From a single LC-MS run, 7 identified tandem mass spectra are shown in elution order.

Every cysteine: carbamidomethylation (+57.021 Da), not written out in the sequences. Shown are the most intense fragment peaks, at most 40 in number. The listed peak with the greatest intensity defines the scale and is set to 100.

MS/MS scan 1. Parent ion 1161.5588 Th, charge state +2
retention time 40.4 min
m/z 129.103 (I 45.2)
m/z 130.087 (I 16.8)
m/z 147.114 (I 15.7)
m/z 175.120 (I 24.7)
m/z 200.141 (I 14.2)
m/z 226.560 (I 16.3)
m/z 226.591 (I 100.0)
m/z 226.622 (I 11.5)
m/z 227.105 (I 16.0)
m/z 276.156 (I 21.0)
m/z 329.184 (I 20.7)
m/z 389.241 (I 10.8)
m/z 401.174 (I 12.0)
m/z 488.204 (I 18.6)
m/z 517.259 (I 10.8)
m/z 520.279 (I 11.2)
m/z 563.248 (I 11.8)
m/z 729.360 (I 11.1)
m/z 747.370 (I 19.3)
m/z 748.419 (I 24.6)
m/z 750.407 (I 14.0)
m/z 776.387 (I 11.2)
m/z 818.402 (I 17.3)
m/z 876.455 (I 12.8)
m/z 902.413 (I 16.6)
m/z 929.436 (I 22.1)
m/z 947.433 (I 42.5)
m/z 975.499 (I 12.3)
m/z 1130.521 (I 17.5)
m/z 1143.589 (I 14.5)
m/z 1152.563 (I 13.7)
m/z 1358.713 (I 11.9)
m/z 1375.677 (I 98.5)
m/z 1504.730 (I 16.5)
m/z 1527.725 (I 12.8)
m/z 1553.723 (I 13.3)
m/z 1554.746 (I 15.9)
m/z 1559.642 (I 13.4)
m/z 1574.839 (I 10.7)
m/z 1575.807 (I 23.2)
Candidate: AKETSTEAEPSSEVLNEMIEK (firm, 99%)
Explained intensity: 48%
Cleavages seen: 10 of 20
Matched peaks: 1375.677 (y(12)+); 129.103 (y(1)-H2O+); 947.433 (b(9)+); 929.436 (b(9)-H2O+); 276.156 (y(2)+); 329.184 (b(3)+); 818.402 (b(8)+); 130.087 (y(1)-NH3+); 1504.730 (y(13)+); 227.105 (int. EP); 147.114 (y(1)+); 200.141 (b(2)+); 1152.563 (prec-H2O++); 876.455 (y(7)+); 520.279 (y(4)+); 389.241 (y(3)+); 517.259 (b(5)+)

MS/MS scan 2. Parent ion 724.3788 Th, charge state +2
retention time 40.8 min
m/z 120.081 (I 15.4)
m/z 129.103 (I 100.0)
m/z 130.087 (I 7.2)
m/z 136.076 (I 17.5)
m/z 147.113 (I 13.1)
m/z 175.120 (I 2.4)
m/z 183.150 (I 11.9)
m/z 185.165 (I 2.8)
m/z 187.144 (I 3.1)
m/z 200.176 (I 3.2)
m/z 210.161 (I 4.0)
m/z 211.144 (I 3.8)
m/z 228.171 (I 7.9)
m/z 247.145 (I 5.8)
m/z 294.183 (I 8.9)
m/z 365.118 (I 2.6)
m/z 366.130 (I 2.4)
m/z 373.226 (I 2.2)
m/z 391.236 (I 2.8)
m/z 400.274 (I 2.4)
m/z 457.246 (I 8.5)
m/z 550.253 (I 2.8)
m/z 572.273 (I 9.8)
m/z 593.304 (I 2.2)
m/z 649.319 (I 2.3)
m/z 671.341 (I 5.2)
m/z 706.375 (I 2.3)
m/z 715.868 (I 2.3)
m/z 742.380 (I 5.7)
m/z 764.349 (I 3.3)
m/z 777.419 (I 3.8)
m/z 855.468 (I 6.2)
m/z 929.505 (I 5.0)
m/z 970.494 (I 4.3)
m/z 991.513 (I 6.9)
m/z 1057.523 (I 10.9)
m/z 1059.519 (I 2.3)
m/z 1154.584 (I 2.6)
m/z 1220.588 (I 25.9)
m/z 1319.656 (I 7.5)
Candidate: KVYSDLAVDYFK (firm, 99%)
Explained intensity: 86%
Cleavages seen: 11 of 11
Matched peaks: 129.103 (y(1)-H2O+); 1220.588 (y(10)+); 136.076 (imm. Y); 120.081 (imm. F); 147.113 (y(1)+); 1057.523 (y(9)+); 572.273 (y(4)+); 294.183 (y(2)+); 457.246 (y(3)+); 228.171 (b(2)+); 1319.656 (y(11)+); 130.087 (y(1)-NH3+); 991.513 (b(9)+); 855.468 (y(7)+); 742.380 (y(6)+); 671.341 (y(5)+); 970.494 (y(8)+); 210.161 (b(2)-H2O+); 777.419 (b(7)+); 211.144 (b(2)-NH3+); 200.176 (a(2)+); 391.236 (b(3)+); 1154.584 (b(10)+); 366.130 (int. YSD); 715.868 (prec-NH3++); 706.375 (b(6)+); 373.226 (b(3)-H2O+)

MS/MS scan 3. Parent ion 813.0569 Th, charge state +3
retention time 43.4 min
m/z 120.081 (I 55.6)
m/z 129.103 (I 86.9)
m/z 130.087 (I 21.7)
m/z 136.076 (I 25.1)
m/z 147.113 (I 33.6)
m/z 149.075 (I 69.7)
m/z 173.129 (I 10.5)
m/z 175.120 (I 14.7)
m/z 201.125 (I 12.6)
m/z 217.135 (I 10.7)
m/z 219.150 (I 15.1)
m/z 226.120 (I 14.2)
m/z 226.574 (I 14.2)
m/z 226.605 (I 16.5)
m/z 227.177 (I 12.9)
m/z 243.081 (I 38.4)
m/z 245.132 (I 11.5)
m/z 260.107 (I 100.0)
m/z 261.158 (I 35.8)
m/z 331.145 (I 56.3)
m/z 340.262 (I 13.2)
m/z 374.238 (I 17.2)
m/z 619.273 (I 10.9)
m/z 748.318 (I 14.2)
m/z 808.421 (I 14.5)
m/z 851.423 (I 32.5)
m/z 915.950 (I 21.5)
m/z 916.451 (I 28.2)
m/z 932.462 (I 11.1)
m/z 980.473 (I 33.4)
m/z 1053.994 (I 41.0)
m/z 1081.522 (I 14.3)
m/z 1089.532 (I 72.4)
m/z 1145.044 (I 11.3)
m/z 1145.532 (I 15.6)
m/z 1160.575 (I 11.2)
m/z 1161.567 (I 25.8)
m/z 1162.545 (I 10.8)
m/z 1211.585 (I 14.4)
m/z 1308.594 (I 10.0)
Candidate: MQAFEESAGLNRLEIEENDNK (good, 90%)
Explained intensity: 64%
Cleavages seen: 9 of 20
Matched peaks: 260.107 (b(2)+); 129.103 (y(1)-H2O+); 1089.532 (y(19)++); 331.145 (b(3)+); 120.081 (imm. F); 1053.994 (y(18)++); 243.081 (b(2)-NH3+); 261.158 (y(2)+); 147.113 (y(1)+); 980.473 (y(17)++); 851.423 (y(15)++); 916.451 (y(16)++ isotope); 130.087 (y(1)-NH3+); 915.950 (y(16)++); 748.318 (y(6)+); 1145.044 (y(20)-NH3++); 619.273 (y(5)+)

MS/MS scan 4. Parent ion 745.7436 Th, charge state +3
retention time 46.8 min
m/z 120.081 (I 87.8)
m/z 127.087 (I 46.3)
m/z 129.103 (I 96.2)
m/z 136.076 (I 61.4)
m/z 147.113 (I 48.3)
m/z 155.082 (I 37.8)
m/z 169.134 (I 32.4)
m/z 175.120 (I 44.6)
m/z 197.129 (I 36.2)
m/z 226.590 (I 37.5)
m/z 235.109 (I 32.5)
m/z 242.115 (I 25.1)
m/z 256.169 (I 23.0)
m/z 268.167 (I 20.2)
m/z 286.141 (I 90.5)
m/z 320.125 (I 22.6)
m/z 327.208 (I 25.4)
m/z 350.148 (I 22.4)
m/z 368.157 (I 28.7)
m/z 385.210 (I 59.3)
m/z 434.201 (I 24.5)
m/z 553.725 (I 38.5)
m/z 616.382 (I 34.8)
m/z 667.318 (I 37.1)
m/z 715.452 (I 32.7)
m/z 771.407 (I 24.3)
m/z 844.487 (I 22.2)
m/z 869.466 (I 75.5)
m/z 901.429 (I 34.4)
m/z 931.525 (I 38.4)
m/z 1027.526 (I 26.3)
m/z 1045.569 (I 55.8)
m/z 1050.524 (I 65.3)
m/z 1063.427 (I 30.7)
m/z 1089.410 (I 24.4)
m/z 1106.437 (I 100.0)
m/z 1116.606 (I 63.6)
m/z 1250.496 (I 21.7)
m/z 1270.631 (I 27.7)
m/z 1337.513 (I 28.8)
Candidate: ADVVIPVATVSGVHATINTNEK (good, 90%)
Explained intensity: 28%
Cleavages seen: 7 of 21
Matched peaks: 129.103 (y(1)-H2O+); 286.141 (b(3)+); 869.466 (y(17)++); 385.210 (b(4)+); 147.113 (y(1)+); 1270.631 (y(12)+); 1027.526 (y(9)+); 771.407 (y(15)++); 268.167 (int. PVA)

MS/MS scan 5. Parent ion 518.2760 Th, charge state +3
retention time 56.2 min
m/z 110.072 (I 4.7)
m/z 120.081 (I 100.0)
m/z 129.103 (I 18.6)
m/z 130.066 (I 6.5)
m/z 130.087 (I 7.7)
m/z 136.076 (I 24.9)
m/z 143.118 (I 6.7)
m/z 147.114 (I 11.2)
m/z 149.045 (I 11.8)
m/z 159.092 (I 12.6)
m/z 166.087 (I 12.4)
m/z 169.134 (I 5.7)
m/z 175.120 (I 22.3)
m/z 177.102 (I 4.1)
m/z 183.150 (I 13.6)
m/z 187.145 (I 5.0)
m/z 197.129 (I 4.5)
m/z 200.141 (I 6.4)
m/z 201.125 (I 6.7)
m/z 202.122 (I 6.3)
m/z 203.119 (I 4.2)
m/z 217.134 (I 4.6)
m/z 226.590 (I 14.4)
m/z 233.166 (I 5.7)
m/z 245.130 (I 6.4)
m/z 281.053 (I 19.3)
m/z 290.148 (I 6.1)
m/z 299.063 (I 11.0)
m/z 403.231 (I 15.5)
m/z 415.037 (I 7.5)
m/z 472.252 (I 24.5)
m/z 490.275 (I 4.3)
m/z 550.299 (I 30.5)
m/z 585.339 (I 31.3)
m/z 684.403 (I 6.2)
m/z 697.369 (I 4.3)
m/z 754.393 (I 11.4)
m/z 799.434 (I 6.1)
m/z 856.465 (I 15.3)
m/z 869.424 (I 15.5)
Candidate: VRTDIVDGFFLDR (firm, 99%)
Explained intensity: 55%
Cleavages seen: 9 of 12
Matched peaks: 120.081 (b(2)-NH3++); 585.339 (b(5)+); 550.299 (y(4)+); 472.252 (b(4)+); 175.120 (y(1)+); 869.424 (y(7)+); 403.231 (y(3)+); 856.465 (b(8)+); 754.393 (y(6)+); 202.122 (y(3)++); 684.403 (b(6)+); 290.148 (y(2)+); 799.434 (b(7)+); 697.369 (y(5)+)

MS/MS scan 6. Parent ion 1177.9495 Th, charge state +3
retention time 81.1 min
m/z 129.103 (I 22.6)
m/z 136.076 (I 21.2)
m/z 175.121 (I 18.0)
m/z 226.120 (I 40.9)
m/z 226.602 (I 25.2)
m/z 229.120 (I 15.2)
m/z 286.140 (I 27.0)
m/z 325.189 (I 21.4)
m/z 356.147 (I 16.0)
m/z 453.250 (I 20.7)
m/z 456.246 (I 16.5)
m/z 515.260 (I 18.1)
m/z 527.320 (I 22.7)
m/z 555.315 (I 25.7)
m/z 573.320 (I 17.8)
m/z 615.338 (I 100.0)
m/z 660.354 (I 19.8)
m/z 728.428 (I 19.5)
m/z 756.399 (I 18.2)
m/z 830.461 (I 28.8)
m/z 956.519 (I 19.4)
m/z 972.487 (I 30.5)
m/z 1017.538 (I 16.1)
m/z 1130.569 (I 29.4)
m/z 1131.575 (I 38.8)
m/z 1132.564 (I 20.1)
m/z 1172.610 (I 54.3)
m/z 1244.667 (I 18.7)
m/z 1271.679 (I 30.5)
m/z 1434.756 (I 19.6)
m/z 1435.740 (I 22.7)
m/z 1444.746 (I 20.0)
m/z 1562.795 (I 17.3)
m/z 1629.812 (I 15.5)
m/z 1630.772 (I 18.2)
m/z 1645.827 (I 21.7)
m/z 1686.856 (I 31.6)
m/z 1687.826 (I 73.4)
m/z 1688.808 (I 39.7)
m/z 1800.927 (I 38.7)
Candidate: FKELVDDLAMQAVANPQVQYVSIEDIPEEIK (good, 90%)
Explained intensity: 36%
Cleavages seen: 8 of 30
Matched peaks: 615.338 (y(5)+); 1172.610 (y(10)+); 972.487 (y(8)+); 1271.679 (y(11)+); 129.103 (y(1)-H2O+); 1645.827 (b(15)+); 325.189 (int. PQV); 136.076 (imm. Y); 453.250 (int. PQVQ); 1434.756 (y(12)+); 728.428 (y(6)+); 1562.795 (y(13)+); 356.147 (int. PEE)

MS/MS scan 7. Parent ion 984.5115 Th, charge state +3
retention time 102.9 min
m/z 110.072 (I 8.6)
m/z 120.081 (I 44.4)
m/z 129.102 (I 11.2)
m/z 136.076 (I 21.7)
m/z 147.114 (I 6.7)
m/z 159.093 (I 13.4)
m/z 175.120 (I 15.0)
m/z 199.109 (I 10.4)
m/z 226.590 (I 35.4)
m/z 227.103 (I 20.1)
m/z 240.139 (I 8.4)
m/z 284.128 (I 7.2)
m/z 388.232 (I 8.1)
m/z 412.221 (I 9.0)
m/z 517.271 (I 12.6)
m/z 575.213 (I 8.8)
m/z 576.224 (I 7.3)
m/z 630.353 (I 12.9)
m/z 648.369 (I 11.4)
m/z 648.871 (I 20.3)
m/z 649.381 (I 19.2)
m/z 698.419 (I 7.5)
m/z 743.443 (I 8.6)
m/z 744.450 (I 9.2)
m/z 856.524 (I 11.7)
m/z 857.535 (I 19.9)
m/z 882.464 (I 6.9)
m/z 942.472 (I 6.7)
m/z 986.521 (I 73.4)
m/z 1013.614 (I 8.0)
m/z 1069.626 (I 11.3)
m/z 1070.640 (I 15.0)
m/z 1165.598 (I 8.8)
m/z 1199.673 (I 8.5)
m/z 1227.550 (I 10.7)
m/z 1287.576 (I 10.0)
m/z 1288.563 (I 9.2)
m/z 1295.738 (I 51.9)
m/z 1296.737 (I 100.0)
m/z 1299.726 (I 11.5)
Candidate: ADDCIGPEVESLVASLPEGGVLLLENVR (good, 90%)
Explained intensity: 22%
Cleavages seen: 9 of 27
Protein: Phosphoglycerate kinase 1, chloroplastic (PGK1, Q9LD57)
Species: Arabidopsis thaliana
Matched peaks: 1295.738 (y(12)+); 175.120 (y(1)+); 630.353 (y(5)+); 517.271 (y(4)+); 856.524 (y(7)+); 648.369 (y(12)++); 1069.626 (y(10)+); 575.213 (b(5)+); 743.443 (y(6)+); 388.232 (y(3)+)

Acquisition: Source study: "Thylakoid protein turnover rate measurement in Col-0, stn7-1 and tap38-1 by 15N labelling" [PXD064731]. Species of origin: Arabidopsis thaliana. Sample details: strain: Col-0; genotype: wild type; treatment: 15N metabolic labelling. The digest was prepared with trypsin. Peptides were fragmented with HCD and the spectra were recorded on Orbitrap Exploris 240.